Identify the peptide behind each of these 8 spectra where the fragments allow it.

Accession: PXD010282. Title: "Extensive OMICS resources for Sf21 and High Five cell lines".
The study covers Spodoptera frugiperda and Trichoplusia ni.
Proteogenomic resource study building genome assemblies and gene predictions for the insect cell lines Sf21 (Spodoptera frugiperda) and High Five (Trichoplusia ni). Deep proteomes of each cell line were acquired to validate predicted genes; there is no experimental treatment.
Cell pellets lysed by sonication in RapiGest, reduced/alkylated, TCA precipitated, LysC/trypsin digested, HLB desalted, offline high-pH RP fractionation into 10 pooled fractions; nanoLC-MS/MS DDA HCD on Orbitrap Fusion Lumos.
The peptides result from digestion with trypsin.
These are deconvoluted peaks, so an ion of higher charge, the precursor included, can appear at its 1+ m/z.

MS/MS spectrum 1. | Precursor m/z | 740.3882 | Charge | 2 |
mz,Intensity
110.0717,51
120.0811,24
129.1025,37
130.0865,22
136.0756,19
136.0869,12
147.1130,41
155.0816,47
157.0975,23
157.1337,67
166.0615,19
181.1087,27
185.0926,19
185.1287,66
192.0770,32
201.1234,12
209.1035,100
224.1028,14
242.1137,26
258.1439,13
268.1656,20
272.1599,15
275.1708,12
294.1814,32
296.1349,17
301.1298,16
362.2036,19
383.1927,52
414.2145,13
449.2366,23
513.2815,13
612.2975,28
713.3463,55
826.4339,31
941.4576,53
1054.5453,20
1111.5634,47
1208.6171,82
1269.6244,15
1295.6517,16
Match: ALSPGLDITYSSQK
Posterior probability: 99%
Measured neutral mass: 1478.762 Da
Ions assigned: 129.10 is y1-H2O; 130.09 is y1-NH3; 136.08 is immonium Y; 147.11 is y1; 155.08 is PG internal; 157.10 is SP-CO internal; 157.13 is a2; 185.09 is SP internal; 185.13 is b2; 201.12 is LS internal; 224.10 is SPG-H2O internal; 242.11 is SPG internal; 258.14 is y2-NH3; 268.17 is PGL internal; 272.16 is b3; 275.17 is y2; 362.20 is y3; 383.19 is PGLD internal; 449.24 is y4; 612.30 is y5; 713.35 is y6; 826.43 is y7; 941.46 is y8; 1054.55 is y9; 1111.56 is y10; 1208.62 is y11; 1295.65 is y12

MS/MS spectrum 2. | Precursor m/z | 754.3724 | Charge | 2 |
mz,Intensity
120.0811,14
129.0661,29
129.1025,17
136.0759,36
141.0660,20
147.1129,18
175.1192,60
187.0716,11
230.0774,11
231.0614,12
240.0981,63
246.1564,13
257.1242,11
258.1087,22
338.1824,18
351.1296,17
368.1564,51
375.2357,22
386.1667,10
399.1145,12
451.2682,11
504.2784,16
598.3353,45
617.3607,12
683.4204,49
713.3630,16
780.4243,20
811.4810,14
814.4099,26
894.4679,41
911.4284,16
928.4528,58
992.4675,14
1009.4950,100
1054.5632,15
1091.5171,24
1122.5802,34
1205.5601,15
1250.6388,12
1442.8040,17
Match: EQQIN(+0.98)NYLESIR
Posterior probability: 99%
Measured neutral mass: 1506.730 Da
Ions assigned: 136.08 is immonium Y; 175.12 is y1; 230.08 is N(+0.98)N internal; 240.10 is b2-H2O; 257.12 is QQ internal; 258.11 is b2; 368.16 is b3-H2O; 375.24 is y3; 386.17 is b3; 504.28 is y4; 617.36 is y5; 780.42 is y6; 894.47 is y7; 992.47 is y8-NH3; 1009.50 is y8; 1122.58 is y9; 1250.64 is y10

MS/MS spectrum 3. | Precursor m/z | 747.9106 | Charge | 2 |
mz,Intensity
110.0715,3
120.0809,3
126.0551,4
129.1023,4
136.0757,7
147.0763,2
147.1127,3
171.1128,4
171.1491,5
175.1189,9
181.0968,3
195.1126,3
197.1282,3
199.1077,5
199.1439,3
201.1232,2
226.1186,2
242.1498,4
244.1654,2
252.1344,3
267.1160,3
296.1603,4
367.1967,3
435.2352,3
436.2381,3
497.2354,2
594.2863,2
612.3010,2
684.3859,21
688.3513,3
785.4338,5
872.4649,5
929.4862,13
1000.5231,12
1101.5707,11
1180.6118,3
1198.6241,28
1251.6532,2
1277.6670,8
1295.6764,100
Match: VVPPTAGSTPPLAMR isolated at M+1
Posterior probability: 99%
Measured neutral mass: 1493.807 Da (M+1 peak)
Ions assigned: 171.11 is PT-CO internal; 171.15 is a2; 175.12 is y1; 181.10 is PT-H2O internal; 195.11 is PP internal; 197.13 is VP internal; 199.11 is PT internal; 199.14 is b2; 296.16 is PPT internal; 367.20 is PPTA internal; 684.39 is y6; 785.43 is y7; 872.46 is y8; 929.49 is y9; 1000.52 is y10; 1101.57 is y11; 1180.61 is y12-H2O; 1198.62 is y12; 1277.67 is y13-H2O; 1295.68 is y13

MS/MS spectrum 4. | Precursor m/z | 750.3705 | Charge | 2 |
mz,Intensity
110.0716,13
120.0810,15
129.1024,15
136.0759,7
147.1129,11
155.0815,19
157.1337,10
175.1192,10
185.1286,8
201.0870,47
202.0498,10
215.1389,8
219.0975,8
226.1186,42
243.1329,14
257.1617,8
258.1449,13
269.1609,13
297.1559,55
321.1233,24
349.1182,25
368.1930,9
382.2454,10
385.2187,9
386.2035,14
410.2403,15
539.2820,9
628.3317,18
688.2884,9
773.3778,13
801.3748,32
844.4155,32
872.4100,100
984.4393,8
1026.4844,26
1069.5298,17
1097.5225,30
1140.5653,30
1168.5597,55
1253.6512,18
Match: TDRDEALAPGAAIEA
Posterior probability: 99%
Measured neutral mass: 1498.726 Da
Ions assigned: 201.09 is y2-H2O; 219.10 is y2; 226.12 is APG internal; 297.16 is APGA internal; 410.24 is PGAAI internal; 539.28 is PGAAIE internal; 628.33 is y7; 688.29 is b6; 773.38 is a7; 801.37 is b7; 844.42 is a8; 872.41 is b8; 1026.48 is b10; 1069.53 is a11; 1097.52 is b11; 1140.57 is a12; 1168.56 is b12

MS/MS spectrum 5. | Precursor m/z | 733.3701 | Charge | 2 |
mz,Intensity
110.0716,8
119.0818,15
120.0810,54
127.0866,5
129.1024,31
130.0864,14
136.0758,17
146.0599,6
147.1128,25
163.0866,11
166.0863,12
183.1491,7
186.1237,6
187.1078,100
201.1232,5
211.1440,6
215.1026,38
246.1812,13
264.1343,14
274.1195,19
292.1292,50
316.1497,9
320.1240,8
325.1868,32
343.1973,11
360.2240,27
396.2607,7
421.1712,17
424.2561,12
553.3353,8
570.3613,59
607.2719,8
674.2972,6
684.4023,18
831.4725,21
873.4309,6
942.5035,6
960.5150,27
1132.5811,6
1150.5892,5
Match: DVTW(+3.99)EFNPLNVK
Posterior probability: 90%
Measured neutral mass: 1464.726 Da
Ions assigned: 120.08 is immonium F; 129.10 is y1-H2O; 130.09 is y1-NH3; 147.11 is y1; 183.15 is PL-CO internal; 187.11 is a2; 201.12 is VT internal; 211.14 is PL internal; 215.10 is b2; 246.18 is y2; 264.13 is TW(+3.99)-CO internal; 274.12 is TW(+3.99)-H2O internal; 292.13 is TW(+3.99) internal; 316.15 is b3; 320.12 is W(+3.99)E internal; 325.19 is NPL internal; 343.20 is y3-NH3; 360.22 is y3; 421.17 is TW(+3.99)E internal; 424.26 is PLNV internal; 553.34 is y5-NH3; 570.36 is y5; 684.40 is y6; 831.47 is y7; 942.50 is y8-H2O; 960.52 is y8; 1132.58 is y9-H2O; 1150.59 is y9

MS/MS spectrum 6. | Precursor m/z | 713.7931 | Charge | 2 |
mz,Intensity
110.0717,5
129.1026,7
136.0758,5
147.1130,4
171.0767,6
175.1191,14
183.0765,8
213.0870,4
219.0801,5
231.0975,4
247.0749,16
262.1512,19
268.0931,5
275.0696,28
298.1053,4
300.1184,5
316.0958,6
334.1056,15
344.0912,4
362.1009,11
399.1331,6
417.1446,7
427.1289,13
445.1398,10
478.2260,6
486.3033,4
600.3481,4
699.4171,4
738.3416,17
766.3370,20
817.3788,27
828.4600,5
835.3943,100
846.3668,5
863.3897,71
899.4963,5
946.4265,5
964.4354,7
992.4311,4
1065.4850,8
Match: unassigned
Measured neutral mass: 1425.572 Da

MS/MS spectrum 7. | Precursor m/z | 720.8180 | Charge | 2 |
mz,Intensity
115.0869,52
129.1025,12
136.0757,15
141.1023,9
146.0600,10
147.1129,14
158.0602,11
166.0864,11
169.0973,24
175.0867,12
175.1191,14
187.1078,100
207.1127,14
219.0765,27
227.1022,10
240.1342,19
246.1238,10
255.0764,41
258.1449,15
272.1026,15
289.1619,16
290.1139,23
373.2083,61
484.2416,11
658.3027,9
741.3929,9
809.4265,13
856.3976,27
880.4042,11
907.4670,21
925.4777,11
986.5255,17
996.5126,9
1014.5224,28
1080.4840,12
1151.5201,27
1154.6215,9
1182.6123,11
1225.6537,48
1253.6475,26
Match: AW(+31.99)AAETNYEPEK
Posterior probability: 40%
Measured neutral mass: 1439.621 Da
Ions assigned: 129.10 is y1-H2O; 136.08 is immonium Y; 147.11 is y1; 258.14 is y2-H2O; 272.10 is b2-H2O; 290.11 is b2; 373.21 is y3; 484.24 is y4-H2O; 880.40 is y7; 1080.48 is y9; 1151.52 is y10

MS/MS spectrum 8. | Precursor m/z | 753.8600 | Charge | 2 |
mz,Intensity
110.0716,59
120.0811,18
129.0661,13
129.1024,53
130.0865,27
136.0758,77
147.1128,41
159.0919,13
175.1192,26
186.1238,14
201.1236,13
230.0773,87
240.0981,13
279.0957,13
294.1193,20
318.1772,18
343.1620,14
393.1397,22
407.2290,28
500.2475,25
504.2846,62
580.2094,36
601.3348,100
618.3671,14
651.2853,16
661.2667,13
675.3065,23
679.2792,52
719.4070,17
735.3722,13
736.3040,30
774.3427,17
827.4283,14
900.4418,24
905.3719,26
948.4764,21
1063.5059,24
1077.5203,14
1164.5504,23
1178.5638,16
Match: NN(+0.98)LTYSEALHSEK
Posterior probability: 85%
Could also be: N(+0.98)NLTYSEALHSEK - 15%
The doubt is over which residue is modified.
Measured neutral mass: 1505.705 Da
Ions assigned under the best match: 110.07 is immonium H; 129.10 is y1-H2O; 130.09 is y1-NH3; 136.08 is immonium Y; 147.11 is y1; 230.08 is b2; 343.16 is b3; 500.25 is y4; 900.44 is y8; 1063.51 is y9; 1164.55 is y10